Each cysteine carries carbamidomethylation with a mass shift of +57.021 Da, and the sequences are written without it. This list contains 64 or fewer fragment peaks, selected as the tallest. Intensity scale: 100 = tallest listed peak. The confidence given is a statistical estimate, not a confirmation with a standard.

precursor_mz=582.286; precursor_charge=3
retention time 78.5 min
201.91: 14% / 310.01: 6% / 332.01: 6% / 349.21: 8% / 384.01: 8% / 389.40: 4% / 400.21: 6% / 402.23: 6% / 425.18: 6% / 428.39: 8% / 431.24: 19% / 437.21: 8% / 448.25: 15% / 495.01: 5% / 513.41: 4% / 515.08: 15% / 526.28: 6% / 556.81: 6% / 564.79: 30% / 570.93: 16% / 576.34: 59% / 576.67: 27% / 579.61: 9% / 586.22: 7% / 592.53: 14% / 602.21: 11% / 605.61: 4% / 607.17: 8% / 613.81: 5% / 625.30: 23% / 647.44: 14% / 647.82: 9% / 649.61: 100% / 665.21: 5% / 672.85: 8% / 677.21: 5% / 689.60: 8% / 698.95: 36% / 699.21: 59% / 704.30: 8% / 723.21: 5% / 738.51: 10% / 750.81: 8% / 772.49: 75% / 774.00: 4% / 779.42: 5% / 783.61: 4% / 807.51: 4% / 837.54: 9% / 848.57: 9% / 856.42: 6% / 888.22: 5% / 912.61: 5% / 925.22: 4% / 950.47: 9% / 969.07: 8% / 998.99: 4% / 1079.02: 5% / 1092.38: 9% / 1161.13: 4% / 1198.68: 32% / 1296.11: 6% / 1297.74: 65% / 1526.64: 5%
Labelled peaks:
mz,ion
1297.74,y12
649.61,y12^2
699.21,y13^2 +V
772.49,y14^2 +F
201.91,b2 +SN
349.21,b3 +F
448.25,b4 +V
848.57,b8
579.61,b11^2 +GHD
526.28,y10-H2O^2
431.24,b4-NH3
576.34,prec-H2O^3
Rank 1: SNFVIDATGHDTNVVR (very likely)
Modifications: none
Formula: C74H117N23O26
Theoretical neutral mass: 1743.8540 Da
Cleavages seen: 5 of 15
Observed mass: 1743.836 Da

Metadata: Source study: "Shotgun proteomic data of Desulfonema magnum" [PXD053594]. The sample was taken from Desulfonema magnum str. Montpellier. Recorded for this sample: material: cells; medium: propionate; extract: whole-cell lysate, in-solution tryptic digest (shotgun). Proteolysis was carried out with trypsin. The instrument was Bruker Daltonics amaZon series. Fragment m/z values are accurate only to about 0.5.